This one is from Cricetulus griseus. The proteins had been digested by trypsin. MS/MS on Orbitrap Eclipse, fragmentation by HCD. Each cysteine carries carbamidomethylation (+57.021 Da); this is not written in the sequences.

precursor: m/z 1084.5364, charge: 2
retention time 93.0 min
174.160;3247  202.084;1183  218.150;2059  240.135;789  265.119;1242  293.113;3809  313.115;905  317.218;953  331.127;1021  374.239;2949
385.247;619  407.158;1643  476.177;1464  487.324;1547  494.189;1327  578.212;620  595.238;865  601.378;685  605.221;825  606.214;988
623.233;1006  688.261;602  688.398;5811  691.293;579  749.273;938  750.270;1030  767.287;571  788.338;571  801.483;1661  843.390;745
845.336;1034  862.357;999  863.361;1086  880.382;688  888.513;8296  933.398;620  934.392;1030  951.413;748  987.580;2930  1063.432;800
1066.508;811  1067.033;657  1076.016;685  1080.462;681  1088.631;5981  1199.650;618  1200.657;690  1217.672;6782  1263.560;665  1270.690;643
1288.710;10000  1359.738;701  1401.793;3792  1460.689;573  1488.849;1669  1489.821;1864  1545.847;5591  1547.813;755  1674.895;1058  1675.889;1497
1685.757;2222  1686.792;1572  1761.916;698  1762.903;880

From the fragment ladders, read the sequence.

With m/z 1084.5364 and charge 2+, the precursor has a neutral mass of 2167.058 Da.

Start at 19.018 (water plus a proton) and follow the y series from the C-terminus:
y2 218.150: +199.132 = a gap, perhaps A + K
y3 317.218: +99.068 = V
y4 374.239: +57.021 = G
y5 487.324: +113.085 = L/I
y7 688.398: +201.074 = a gap, perhaps N + S
y8 801.483: +113.085 = L/I
y9 888.513: +87.030 = S
y10 987.580: +99.067 = V
y11 1088.631: +101.051 = T
y12 1217.672: +129.041 = E
y13 1288.710: +71.038 = A
y14 1401.793: +113.083 = L/I
y16 1545.847: +144.054 = a gap, perhaps G + S
y17 1674.895: +129.048 = E
y18 1761.916: +87.021 = S
The gap from the last y ion to the whole peptide (MH+) is 406.15, which corresponds to a stretch that the mass alone does not identify

Start at 1.007 (a proton) and follow the b series from the N-terminus:
b2 293.113: +292.106 = a gap, perhaps E + Y
b3 407.158: +114.045 = N
b4 494.189: +87.031 = S
b5 623.233: +129.044 = E
b7 767.287: +144.054 = a gap, perhaps G + S
b9 951.413: +184.126 = a gap, perhaps A + L/I
b10 1080.462: +129.049 = E

The steps fix [292.106]NSE[144.054]LAETVSL[201.074]LGV[199.132], where a mass stands for residues that they leave open. L = Leu or Ile.

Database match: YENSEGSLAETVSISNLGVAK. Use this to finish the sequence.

YE weighs 292.106, for the gap of 292.106.
GS weighs 144.053, for the gap of 144.054.
SN weighs 201.075, for the gap of 201.074.
AK weighs 199.132, for the gap of 199.132.
Whole peptide: calculated 2167.064 Da, measured 2167.058.

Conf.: near certain, 99%
Matched peaks: int NS = 202.084; y2 = 218.150; a2 = 265.119; b2 = 293.113; int ENS-H2O = 313.115; y3 = 317.218; int ENS = 331.127; y4 = 374.239; b3 = 407.158; b4-H2O = 476.177; y5 = 487.324; b4 = 494.189; a5 = 595.238; b5-H2O = 605.221; b5 = 623.233; y7 = 688.398; b7-H2O = 749.273; b7 = 767.287; y8 = 801.483; b8-H2O = 862.357; b8-H2O 13C = 863.361; y9 = 888.513; b9-H2O = 933.398; b9-NH3 = 934.392; b9 = 951.413; y10 = 987.580; b10-NH3 = 1063.432; p-NH3^2 = 1076.016; b10 = 1080.462; y11 = 1088.631; y12-H2O = 1199.650; y12-NH3 = 1200.657; y12 = 1217.672; y13-H2O = 1270.690; y13 = 1288.710; y14 = 1401.793; y16 = 1545.847; y17 = 1674.895; y17 13C = 1675.889; y18 = 1761.916